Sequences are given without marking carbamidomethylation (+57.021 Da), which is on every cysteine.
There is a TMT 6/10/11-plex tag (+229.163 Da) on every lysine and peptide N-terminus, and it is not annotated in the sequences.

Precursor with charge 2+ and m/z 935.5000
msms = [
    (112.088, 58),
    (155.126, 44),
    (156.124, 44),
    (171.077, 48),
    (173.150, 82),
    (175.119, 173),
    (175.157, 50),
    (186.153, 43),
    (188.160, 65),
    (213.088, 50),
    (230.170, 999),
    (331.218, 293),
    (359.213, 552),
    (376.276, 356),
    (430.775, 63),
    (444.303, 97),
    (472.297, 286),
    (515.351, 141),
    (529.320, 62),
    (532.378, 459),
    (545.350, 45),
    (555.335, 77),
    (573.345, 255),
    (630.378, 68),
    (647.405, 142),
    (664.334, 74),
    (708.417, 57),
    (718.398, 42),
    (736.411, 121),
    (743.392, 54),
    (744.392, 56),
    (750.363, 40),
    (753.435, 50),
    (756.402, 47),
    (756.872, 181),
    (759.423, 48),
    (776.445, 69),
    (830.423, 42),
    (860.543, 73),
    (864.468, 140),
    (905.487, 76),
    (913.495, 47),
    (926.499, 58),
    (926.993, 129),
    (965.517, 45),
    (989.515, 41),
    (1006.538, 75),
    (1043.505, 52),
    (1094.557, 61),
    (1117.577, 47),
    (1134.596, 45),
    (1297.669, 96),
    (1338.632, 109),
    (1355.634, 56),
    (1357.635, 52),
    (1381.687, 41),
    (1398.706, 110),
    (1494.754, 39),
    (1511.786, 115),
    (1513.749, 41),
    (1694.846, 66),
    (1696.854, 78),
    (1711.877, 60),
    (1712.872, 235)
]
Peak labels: 112.088 -> imm R-NH3, 230.170 -> intact tag, 331.218 -> a1, 359.213 -> b1, 376.276 -> y1, 444.303 -> a2, 472.297 -> b2, 515.351 -> y2-NH3, 532.378 -> y2, 545.350 -> a3, 555.335 -> b3-H2O, 573.345 -> b3, 630.378 -> y3-NH3, 647.405 -> y3, 708.417 -> a4, 718.398 -> b4-H2O, 736.411 -> b4, 756.402 -> y10²⁺, 759.423 -> y4-NH3, 776.445 -> y4, 864.468 -> b5, 905.487 -> y5, 926.499 -> precursor-H2O²⁺, 926.993 -> precursor-NH3²⁺, 965.517 -> b6, 989.515 -> y6-NH3, 1006.538 -> y6, 1094.557 -> b7, 1117.577 -> y7-NH3, 1134.596 -> y7, 1297.669 -> y8, 1338.632 -> b9, 1381.687 -> y9-NH3, 1398.706 -> y9, 1511.786 -> y10
Assignment: ELTYQTEEDRK
Probability correct: 90%
Competing matches: none
PTMs: only the fixed ones
Monoisotopic mass: 1868.9886 Da
Cleavages seen: 10 of 10
Observed mass: 1868.985 Da
Residues whose order the peaks leave open: none

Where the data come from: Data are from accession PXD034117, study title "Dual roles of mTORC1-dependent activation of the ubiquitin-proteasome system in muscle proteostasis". The sample material stems from Mus musculus. Experimental condition: material: skeletal muscle. The enzyme used for digestion was trypsin. Run on Q Exactive HF.